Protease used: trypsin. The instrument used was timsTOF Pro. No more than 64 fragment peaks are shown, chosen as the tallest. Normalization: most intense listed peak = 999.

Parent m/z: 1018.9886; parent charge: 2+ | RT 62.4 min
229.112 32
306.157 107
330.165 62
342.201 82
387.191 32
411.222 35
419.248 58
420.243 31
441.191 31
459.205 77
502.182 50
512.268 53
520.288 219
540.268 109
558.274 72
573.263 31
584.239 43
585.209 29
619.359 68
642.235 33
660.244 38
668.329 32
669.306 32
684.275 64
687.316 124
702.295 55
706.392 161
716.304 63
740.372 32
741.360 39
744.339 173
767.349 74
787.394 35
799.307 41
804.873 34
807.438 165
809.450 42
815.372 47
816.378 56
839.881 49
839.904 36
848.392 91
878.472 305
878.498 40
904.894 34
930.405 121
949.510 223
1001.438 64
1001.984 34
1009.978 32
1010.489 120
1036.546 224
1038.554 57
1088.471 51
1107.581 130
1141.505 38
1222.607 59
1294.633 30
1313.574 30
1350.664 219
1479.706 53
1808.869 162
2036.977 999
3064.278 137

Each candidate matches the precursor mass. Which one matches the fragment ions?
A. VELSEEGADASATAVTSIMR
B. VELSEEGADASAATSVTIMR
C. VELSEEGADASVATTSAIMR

Candidate B.

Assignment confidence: very strong, 99%
Explained peaks:
- 2036.977: precursor
- 878.472: y8
- 1036.546: y10
- 949.510: y9
- 520.288: y4
- 1350.664: y14
- 744.339: b7
- 807.438: y7
- 1808.869: y18
- 706.392: y6
- 1107.581: y11
- 687.316: b6
- 930.405: b9
- 1010.489: precursor-NH3++
- 540.268: b5-H2O
- 306.157: y2
- 848.392: y17++
- 342.201: b3
- 459.205: internal ELSE
- 558.274: b5
- 619.359: y5
- 1001.438: b10
- 330.165: internal ELS
- 1222.607: y12
- 419.248: y3
- 1479.706: y15
- 1088.471: b11
- 839.881: y17-NH3++
- 815.372: b8
- 1141.505: b12-H2O
- 411.222: b4-H2O
- 804.873: y16++
- 669.306: b6-H2O
- 1009.978: precursor-H2O++
- 1313.574: b14-H2O